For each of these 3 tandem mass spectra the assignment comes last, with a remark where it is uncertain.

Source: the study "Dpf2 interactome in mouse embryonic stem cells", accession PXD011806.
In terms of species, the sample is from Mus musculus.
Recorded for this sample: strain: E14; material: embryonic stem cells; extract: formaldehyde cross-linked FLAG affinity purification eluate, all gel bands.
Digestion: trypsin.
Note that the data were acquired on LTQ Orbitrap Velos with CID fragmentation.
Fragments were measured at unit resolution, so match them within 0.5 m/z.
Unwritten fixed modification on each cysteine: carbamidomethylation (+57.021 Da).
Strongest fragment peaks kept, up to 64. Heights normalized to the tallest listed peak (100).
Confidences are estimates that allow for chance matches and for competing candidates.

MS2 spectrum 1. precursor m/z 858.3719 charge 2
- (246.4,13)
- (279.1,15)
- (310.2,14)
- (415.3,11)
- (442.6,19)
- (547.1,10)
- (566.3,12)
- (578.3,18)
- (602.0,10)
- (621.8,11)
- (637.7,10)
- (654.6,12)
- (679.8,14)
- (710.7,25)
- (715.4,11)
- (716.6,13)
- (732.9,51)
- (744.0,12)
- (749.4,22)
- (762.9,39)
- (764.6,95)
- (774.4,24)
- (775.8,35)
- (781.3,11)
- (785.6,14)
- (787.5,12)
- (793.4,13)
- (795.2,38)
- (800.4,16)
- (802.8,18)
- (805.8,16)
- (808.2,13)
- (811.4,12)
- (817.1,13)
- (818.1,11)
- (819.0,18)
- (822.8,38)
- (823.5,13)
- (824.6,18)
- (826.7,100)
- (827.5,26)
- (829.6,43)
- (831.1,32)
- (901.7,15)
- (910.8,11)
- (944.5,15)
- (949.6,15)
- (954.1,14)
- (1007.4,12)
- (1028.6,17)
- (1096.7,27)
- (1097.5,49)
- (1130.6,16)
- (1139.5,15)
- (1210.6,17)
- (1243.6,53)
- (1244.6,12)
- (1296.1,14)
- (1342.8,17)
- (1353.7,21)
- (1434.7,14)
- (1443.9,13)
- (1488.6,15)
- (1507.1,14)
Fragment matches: none
Candidate sequences: no confident match

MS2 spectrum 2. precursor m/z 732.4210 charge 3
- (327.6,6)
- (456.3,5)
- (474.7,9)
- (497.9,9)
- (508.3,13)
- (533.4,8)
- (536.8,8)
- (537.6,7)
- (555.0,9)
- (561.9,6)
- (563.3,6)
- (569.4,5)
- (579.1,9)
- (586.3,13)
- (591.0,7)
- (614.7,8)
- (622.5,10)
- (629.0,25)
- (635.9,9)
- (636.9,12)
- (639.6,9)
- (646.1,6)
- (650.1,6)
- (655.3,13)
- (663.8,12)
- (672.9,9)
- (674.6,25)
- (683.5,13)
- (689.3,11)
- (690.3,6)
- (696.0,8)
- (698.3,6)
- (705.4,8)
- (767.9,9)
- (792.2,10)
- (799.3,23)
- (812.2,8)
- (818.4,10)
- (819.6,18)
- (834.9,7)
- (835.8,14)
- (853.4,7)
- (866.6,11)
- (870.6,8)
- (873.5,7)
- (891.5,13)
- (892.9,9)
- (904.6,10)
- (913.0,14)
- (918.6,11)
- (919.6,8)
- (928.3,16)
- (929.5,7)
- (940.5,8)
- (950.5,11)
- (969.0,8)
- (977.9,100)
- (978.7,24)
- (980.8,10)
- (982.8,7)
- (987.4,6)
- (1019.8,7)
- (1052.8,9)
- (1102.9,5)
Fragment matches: 873.5 is y7 | 579.1 is y10 2+ | 799.3 is y14 2+ | 834.9 is y15 2+ | 891.5 is y16 2+ | 508.3 is b6-H2O | 569.4 is a7
Candidate sequences:
1. LGNAGIAALCPGLLLPSCKLR at M+1: 45%
2. something unlisted: 55%

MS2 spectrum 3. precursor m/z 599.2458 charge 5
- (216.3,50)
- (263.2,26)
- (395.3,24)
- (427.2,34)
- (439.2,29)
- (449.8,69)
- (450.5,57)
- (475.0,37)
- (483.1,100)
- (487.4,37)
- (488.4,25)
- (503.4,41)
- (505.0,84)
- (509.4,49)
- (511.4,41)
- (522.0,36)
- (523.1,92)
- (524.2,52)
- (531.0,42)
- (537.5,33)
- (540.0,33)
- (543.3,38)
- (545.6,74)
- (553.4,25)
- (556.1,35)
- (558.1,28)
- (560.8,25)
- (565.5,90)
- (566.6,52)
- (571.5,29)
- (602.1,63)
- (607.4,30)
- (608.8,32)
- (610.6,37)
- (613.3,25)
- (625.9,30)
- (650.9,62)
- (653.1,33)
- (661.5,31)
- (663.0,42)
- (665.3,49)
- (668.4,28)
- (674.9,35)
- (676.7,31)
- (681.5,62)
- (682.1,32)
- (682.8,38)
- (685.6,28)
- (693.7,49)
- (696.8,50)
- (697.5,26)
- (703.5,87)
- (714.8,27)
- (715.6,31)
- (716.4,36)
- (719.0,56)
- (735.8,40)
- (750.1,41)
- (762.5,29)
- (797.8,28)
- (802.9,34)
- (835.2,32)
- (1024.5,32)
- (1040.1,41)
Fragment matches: none
Candidate sequences: no confident match